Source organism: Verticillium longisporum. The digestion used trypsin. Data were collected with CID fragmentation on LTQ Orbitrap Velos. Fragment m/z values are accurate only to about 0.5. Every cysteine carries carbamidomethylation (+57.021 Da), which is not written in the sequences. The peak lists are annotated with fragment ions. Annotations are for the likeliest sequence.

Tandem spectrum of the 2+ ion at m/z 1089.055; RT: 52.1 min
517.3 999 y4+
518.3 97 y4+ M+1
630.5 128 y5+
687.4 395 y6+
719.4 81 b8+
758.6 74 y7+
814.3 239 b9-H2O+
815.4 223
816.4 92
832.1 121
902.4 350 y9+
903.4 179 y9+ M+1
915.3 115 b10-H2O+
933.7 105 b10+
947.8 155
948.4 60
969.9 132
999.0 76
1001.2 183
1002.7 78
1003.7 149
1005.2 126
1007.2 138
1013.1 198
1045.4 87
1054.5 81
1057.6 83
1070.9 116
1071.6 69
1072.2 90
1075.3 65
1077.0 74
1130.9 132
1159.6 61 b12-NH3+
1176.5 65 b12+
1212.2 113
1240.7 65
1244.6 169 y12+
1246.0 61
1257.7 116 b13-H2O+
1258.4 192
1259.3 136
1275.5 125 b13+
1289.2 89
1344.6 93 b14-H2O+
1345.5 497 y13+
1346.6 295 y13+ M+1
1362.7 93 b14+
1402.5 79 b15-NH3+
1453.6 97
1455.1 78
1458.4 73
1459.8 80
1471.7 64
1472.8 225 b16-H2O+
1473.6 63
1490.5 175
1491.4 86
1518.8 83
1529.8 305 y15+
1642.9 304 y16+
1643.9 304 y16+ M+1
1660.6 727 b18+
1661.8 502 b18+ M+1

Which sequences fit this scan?
GAGFSDIAITNEVSGAGLPLCK (90%)

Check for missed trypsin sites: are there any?
Missed sites: 0.